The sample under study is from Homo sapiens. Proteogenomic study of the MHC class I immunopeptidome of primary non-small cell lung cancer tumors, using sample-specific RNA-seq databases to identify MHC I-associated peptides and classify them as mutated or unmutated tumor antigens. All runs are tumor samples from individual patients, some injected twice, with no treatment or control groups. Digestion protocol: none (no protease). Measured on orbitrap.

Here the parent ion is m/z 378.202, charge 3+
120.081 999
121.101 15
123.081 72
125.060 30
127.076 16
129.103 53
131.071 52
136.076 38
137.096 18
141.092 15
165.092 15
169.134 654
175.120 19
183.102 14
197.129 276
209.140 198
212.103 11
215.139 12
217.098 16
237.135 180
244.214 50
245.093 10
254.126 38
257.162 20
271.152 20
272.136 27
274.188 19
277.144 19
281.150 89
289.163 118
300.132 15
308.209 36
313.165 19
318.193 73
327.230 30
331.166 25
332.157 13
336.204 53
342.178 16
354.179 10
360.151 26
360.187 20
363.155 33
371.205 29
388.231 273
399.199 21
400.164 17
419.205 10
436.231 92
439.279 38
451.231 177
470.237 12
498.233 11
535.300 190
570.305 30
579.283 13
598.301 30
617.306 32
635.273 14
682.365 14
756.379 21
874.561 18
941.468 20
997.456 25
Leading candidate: HVVDFFNRV (very strong)
PTMs: none
Molecular formula: C53H77N15O13
Protein match: MOB kinase activator 3A (MOB3A, Q96BX8)
Position in protein: 64-72
Organism: Homo sapiens
Order not fixed by the main ion series: H1-V2, R8-V9
Peaks accounted for:
- 120.081: imm. F
- 388.231: y3
- 209.140: a2
- 535.300: y4
- 237.135: b2
- 451.231: b4
- 318.193: b3-H2O
- 336.204: b3
- 308.209: a3
- 598.301: b5
- 570.305: a5
- 371.205: y3-NH3
- 399.199: y6^2
- 257.162: y2-NH3
- 271.152: int. NR
- 274.188: y2
- 682.365: y5